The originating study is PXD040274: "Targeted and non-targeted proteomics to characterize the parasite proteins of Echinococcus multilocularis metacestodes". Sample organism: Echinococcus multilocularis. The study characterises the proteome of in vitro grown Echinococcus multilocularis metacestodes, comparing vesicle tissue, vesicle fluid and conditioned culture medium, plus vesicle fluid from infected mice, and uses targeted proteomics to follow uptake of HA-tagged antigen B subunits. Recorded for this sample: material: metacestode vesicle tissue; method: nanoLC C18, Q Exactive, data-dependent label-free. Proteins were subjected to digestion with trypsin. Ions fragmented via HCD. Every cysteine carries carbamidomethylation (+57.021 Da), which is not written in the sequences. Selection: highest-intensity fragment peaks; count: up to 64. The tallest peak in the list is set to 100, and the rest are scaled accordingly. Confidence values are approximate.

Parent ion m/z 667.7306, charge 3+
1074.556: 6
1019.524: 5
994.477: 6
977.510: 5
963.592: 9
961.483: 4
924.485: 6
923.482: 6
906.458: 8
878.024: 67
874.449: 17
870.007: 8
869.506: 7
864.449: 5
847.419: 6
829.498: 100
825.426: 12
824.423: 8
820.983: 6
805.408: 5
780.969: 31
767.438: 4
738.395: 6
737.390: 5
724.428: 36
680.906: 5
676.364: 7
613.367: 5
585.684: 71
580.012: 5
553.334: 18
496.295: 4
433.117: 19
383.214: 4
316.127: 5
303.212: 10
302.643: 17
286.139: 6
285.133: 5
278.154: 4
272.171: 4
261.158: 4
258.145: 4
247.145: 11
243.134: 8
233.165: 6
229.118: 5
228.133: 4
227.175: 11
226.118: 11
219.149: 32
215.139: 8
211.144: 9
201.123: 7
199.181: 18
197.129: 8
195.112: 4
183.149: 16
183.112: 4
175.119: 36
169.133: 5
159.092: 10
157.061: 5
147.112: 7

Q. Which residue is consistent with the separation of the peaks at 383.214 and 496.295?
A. The gap comes to 113.081. The residue that fits is leucine or isoleucine (L/I), residue mass 113.084.

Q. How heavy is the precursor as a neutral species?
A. 2000.170 Da, from (m/z − 1.00728) × 3.

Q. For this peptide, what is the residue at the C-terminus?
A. R = arginine.

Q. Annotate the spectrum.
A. 169.133 (PV-CO internal), 175.119 (y1), 183.112 (LS-H2O internal), 183.149 (PL-CO internal), 195.112 (PP internal), 197.129 (PV internal), 201.123 (LS internal), 211.144 (PL internal), 219.149 (a2), 247.145 (b2), 383.214 (y3), 496.295 (y4), 553.334 (y15+++), 585.684 (y16+++), 680.906 (y12++), 724.428 (y13++), 780.969 (y14++), 820.983 (y15-NH3++), 829.498 (y15++), 869.506 (y16-NH3++), 870.007 (y16-NH3++ M+1), 878.024 (y16++)

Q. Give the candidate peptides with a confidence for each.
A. VFPPLSQIRPVSLAIAHR
Reliability: 0.99